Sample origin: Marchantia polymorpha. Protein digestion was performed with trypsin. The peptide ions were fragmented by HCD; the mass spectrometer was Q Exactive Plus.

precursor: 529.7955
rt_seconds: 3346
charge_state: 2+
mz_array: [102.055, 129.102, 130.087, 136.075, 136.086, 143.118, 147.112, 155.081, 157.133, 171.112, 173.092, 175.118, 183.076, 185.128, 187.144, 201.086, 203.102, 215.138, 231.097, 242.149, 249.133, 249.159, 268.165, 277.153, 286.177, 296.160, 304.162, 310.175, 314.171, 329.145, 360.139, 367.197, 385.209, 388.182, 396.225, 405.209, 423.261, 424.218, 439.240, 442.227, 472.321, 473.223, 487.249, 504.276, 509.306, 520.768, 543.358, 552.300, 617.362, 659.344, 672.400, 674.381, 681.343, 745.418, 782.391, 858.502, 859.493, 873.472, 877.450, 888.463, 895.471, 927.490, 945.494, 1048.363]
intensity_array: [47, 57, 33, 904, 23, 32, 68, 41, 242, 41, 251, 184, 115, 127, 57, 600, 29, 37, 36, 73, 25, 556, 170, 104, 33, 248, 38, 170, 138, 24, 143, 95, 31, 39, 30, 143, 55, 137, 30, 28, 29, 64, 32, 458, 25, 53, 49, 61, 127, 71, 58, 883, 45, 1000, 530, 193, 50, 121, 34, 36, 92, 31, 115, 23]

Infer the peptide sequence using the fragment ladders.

Taking the precursor at m/z 529.7955 with its charge of 2+, we get a neutral mass of 1057.576 Da.

y ladder (C-terminus first), start = water + proton (19.018):
y1 175.118: +156.100 = R
y2 304.162: +129.044 = E
y3 405.209: +101.047 = T
y4 504.276: +99.067 = V
y5 617.362: +113.086 = L/I
y6 674.381: +57.019 = G
y7 745.418: +71.037 = A
y8 858.502: +113.084 = L/I
From the final y ion to the full peptide (MH+): 200.08 = a gap that could be A + E

b ladder as read from the N-terminus, with a proton (1.007) as the base:
b2 201.086: +200.079 = a gap that could be A + E
b3 314.171: +113.085 = L/I
b4 385.209: +71.038 = A
b5 442.227: +57.018 = G

What the steps support is {200.079}LAGLVTER; they leave the rest open. I and L are not distinguished.

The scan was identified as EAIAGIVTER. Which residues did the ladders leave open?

200.079 = EA (calculated 200.080)
Total: 1057.577 Da calculated, 1057.576 Da from the precursor.

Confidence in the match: almost certain
Annotated peaks:
- 745.418: y7+
- 674.381: y6+
- 201.086: b2+
- 504.276: y4+
- 173.092: a2+
- 296.160: b3-H2O+
- 157.133: internal-AI-CO
- 858.502: y8+
- 175.118: y1+
- 405.209: y3+
- 314.171: b3+
- 424.218: b5-H2O+
- 185.128: internal-AI
- 617.362: y5+
- 183.076: b2-H2O+
- 367.197: b4-H2O+
- 242.149: internal-IAG
- 102.055: a1+
- 171.112: internal-GI
- 388.182: y3-NH3+
- 304.162: y2+
- 231.097: internal-TE
- 286.177: a3+
- 143.118: internal-GI-CO
- 487.249: y4-NH3+
- 385.209: b4+
- 203.102: internal-TE-CO
- 442.227: b5+
Looks chimeric with: YLTEEIYK (2+), giving y1+ 147.112, b2+ 277.153, y2+ 310.175, y3+ 423.261, y4+ 552.300, y5+ 681.343, y6+ 782.391, y7+ 895.471